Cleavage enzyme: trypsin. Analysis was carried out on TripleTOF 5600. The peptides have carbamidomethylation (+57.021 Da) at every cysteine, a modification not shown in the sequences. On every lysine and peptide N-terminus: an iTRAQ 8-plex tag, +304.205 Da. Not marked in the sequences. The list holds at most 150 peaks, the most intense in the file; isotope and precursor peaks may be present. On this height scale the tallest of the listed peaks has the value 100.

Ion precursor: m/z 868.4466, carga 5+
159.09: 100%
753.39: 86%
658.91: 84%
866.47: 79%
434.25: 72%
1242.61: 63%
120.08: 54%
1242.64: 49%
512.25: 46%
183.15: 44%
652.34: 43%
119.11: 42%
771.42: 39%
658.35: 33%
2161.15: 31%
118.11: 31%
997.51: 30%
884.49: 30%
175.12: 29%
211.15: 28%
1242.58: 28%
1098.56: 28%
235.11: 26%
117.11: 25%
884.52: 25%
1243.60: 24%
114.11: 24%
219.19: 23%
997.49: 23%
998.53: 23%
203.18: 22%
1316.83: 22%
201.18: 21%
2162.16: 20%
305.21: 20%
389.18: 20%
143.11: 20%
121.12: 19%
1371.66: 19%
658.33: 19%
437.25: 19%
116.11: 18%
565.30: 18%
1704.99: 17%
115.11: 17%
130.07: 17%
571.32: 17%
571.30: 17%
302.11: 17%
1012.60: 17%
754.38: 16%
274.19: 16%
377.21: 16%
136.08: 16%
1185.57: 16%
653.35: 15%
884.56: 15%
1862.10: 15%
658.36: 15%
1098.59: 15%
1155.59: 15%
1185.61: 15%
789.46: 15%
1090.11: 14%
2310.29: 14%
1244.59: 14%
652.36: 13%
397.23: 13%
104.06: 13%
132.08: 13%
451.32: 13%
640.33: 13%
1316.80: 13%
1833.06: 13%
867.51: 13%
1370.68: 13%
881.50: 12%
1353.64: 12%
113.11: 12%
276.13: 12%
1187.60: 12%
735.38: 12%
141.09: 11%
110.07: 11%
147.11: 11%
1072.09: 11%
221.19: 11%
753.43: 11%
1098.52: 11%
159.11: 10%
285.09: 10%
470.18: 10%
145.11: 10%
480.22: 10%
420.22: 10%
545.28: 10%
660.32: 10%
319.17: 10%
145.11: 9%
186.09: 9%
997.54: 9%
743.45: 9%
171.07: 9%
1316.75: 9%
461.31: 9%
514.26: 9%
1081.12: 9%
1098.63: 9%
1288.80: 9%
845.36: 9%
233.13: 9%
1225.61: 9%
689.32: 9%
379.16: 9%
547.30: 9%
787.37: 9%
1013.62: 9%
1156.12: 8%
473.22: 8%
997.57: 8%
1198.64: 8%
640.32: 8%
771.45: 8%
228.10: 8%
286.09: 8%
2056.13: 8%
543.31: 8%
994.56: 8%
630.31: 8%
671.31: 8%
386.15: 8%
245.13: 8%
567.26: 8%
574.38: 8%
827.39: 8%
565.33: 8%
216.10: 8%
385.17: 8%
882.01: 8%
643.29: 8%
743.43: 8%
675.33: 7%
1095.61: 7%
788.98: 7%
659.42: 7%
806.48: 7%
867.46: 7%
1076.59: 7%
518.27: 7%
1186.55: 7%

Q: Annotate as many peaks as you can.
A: 104.06 [imm M]; 110.07 [imm H]; 113.11 [reporter]; 114.11 [reporter]; 115.11 [reporter]; 116.11 [reporter]; 117.11 [reporter]; 118.11 [reporter]; 119.11 [reporter]; 121.12 [reporter]; 136.08 [imm Y]; 159.09 [imm W]; 175.12 [y(1)]; 186.09 [internal QG]; 216.10 [internal SQ]; 245.13 [internal ML]; 274.19 [y(2)]; 276.13 [internal FQ]; 305.21 [cleaved tag]; 377.21 [b(4)-18^2]; 389.18 [internal PYQ]; 397.23 [internal PLW]; 420.22 [y(3)-17]; 434.25 [b(1)]; 437.25 [y(3)]; 512.25 [internal PLWD]; 547.30 [y(4)-18]; 571.32 [b(2)]; 640.33 [b(3)-18]; 652.34 [y(5)]; 658.35 [b(3)]; 658.91 [b(6)^2]; 735.38 [y(6)-18]; 753.39 [y(6)]; 753.43 [b(4)-18]; 754.38 [y(31)^5]; 771.42 [b(4)]; 788.98 [b(8)^2]; 866.47 [y(7)]; 881.50 [b(10)^2]; 882.01 [b(10)^2 M+1]; 884.52 [b(5)]; 994.56 [b(13)-17^2]; 997.51 [y(8)]; 1081.12 [b(15)-18^2]; 1090.11 [b(15)^2]; 1098.56 [y(9)]; 1185.61 [y(10)]; 1242.61 [y(11)]; 1243.60 [y(11) M+1]; 1316.80 [b(6)]; 1353.64 [y(12)-17]; 1370.68 [y(12)]; 1704.99 [b(9)]; 2161.15 [b(15)-18]; 2162.16 [b(15)-18 M+1]

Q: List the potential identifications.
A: EHSLIKPYQGVGSSSMPLWDFQGSTMLTSQYVR (firm)